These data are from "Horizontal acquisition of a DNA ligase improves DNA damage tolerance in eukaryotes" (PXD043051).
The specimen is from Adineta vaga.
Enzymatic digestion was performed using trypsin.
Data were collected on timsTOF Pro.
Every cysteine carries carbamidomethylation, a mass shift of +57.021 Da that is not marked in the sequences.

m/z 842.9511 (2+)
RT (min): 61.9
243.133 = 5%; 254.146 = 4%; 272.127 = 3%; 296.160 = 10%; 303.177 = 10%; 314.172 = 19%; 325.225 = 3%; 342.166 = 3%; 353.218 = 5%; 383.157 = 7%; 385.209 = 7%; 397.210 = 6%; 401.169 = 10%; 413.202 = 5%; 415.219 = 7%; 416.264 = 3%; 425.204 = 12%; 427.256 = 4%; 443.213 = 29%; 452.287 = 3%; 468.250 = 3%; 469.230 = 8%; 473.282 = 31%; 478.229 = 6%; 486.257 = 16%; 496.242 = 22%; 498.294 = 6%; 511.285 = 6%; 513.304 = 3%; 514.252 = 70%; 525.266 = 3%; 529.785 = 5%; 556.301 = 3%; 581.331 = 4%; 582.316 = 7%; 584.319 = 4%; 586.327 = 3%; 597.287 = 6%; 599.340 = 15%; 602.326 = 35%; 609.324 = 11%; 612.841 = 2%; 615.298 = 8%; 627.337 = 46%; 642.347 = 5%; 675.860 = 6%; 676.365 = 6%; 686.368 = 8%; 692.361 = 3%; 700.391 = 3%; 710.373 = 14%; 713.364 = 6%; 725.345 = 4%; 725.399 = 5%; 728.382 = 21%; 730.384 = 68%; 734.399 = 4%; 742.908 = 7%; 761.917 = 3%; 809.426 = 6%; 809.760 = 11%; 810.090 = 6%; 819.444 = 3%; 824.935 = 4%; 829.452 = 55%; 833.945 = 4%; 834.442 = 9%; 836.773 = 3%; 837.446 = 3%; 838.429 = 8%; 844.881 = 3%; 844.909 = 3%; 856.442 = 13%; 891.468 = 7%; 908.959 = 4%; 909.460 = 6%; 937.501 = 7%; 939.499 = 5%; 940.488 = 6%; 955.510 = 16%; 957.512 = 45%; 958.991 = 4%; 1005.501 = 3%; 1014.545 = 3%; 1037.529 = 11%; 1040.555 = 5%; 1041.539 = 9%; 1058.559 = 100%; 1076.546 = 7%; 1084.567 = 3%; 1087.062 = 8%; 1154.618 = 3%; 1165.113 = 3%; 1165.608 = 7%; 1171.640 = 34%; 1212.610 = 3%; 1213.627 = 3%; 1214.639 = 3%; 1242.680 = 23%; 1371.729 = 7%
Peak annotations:
| m/z | ion |
|---|---|
| 303.177 | y2 +QR |
| 416.264 | y3 +L |
| 473.282 | y4 +G |
| 602.326 | y5 +E |
| 730.384 | y6 +Q |
| 829.452 | y7 +V |
| 957.512 | y8 +Q |
| 1058.559 | y9 +T |
| 529.785 | y9++ |
| 1171.640 | y10 +I |
| 586.327 | y10++ |
| 1242.680 | y11 +A |
| 1371.729 | y12 +E |
| 686.368 | y12++ |
| 742.908 | y13++ +L |
| 314.172 | b3 +EAL |
| 443.213 | b4 +E |
| 514.252 | b5 +A |
| 627.337 | b6 +I |
| 728.382 | b7 +T |
| 856.442 | b8 +Q |
| 955.510 | b9 +V |
| 1212.610 | b11 +QE |
| 584.319 | y5-H2O |
| 713.364 | y6-NH3 |
| 939.499 | y8-H2O |
| 940.488 | y8-NH3 |
| 1040.555 | y9-H2O |
| 1041.539 | y9-NH3 |
| 1154.618 | y10-NH3 |
| 612.841 | y11-H2O++ |
| 734.399 | y13-NH3++ |
| 296.160 | b3-H2O |
| 425.204 | b4-H2O |
| 496.242 | b5-H2O |
| 609.324 | b6-H2O |
| 710.373 | b7-H2O |
| 838.429 | b8-H2O |
| 937.501 | b9-H2O |
| 415.219 | a4 |
| 486.257 | a5 |
| 599.340 | a6 |
| 700.391 | a7 |
| 833.945 | prec-H2O++ |
| 834.442 | prec-NH3++ |
| 243.133 | internal-LE |
| 385.209 | internal-ALEA |
| 427.256 | internal-LEAI |
Best hit: EALEAITQVQEGLQR
Probability correct: 99%
Could also be: none close
Mods: none
Mass error: +5.0 ppm
Intensity explained: 77%
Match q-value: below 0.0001
Precursor neutral mass: 1683.888 Da
Order not fixed by the main ion series: E1-A2, Q14-R15